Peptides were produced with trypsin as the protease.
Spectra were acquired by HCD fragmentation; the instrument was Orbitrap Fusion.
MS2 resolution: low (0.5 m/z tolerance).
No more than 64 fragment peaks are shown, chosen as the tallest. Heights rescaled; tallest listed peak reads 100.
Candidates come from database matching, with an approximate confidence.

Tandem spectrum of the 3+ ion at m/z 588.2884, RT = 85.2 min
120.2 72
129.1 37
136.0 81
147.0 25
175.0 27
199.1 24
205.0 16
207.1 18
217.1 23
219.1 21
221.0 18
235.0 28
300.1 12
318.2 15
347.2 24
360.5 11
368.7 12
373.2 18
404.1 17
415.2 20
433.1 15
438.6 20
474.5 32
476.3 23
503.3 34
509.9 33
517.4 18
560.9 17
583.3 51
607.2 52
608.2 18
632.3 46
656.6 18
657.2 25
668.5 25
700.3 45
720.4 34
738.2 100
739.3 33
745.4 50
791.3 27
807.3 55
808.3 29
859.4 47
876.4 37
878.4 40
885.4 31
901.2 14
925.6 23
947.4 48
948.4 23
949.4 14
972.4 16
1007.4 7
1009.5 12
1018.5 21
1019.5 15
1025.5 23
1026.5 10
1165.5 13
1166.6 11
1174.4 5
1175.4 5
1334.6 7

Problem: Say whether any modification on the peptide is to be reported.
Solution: Yes, the following: oxidation on M10.

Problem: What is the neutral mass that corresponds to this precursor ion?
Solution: 1761.843 Da [(m/z − 1.00728) × 3].

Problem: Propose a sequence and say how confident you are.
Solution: RESFSMFAAM(ox)LESLK (very strong, 98%)

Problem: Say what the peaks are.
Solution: 129.1: a1 or y1-H2O, 147.0: y1, 347.2: y3, 368.7: y6 2+, 373.2: b3, 404.1: y7 2+, 476.3: y4, 607.2: b5, 608.2: b5 iso1, 738.2: b6, 807.3: y7, 808.3: y7 iso1, 878.4: y8, 885.4: b7, 1007.4: y9-H2O, 1025.5: y9, 1026.5: y9 iso1, 1174.4: b10